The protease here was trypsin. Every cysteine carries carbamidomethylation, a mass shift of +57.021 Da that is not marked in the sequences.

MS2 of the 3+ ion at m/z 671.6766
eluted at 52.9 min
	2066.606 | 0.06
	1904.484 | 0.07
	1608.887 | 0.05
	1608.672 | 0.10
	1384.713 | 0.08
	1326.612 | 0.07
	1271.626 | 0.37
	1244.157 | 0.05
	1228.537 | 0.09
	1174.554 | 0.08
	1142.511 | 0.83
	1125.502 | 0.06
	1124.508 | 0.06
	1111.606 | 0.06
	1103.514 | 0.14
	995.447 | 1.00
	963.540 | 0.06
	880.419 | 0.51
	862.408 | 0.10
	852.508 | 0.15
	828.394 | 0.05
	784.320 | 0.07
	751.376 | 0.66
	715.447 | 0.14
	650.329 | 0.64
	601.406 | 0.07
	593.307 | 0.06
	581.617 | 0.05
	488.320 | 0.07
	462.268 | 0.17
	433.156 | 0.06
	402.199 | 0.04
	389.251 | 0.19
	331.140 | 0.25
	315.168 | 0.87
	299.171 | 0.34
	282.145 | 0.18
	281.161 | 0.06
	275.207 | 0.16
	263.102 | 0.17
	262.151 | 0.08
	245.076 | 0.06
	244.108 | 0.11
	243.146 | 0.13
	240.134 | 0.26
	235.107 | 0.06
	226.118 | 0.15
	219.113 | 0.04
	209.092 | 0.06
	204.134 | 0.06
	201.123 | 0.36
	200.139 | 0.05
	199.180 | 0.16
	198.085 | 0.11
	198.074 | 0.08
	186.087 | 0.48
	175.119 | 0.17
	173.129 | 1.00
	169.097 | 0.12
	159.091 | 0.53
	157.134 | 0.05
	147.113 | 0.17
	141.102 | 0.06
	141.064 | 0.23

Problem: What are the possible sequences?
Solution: NALSGWLCMQHNLVNKK
P(correct): 0.99

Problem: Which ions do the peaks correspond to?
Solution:
m/z 147.113: y1
m/z 159.091: imm W
m/z 186.087: b2
m/z 275.207: y2
m/z 281.161: b3-H2O
m/z 282.145: b3-NH3
m/z 299.171: b3
m/z 331.140: int SGW
m/z 389.251: y3
m/z 488.320: y4
m/z 601.406: y5
m/z 715.447: y6
m/z 852.508: y7
m/z 963.540: y8-NH3
m/z 1111.606: y9
m/z 1271.626: y10
m/z 1384.713: y11
Likely also present: APAFQNFESFGK/2 at m/z 671.83, with b2 169.097, y2 204.134, b3 240.134, y7 828.394, y9 1103.514, y10 1174.554